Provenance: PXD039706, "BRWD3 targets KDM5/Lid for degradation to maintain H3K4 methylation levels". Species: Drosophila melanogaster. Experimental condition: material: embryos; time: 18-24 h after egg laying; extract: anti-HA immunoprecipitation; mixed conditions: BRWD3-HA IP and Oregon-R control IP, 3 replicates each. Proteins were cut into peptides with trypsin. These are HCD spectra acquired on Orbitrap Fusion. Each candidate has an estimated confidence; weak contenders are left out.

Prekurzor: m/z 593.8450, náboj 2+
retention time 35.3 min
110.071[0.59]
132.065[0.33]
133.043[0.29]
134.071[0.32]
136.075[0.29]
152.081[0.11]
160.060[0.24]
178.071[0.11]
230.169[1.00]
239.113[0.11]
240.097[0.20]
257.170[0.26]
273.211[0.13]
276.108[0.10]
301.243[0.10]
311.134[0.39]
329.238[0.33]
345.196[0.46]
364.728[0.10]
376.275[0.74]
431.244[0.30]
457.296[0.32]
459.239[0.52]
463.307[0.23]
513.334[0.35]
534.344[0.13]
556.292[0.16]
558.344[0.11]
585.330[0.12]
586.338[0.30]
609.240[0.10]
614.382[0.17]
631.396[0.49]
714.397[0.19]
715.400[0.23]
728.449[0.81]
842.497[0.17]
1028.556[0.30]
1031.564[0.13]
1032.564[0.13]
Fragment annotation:
376.275  y1 +K[TMT6plex]
463.307  y2 +S
534.344  y3 +A
631.396  y4 +P
728.449  y5 +P
364.728  y5²⁺
842.497  y6 +N
345.196  b1 +[TMT6plex]-D
459.239  b2 +N
556.292  b3 +P
431.244  a2
585.330  parent-NH3²⁺
230.169  tag ion
Top candidate: [TMT6plex]-DNPPASK[TMT6plex] (0.99)
Explained intensity: 46%; Cleavages seen: 6 of 6; Precursor neutral mass: 1185.675 Da; Residues whose order the peaks leave open: none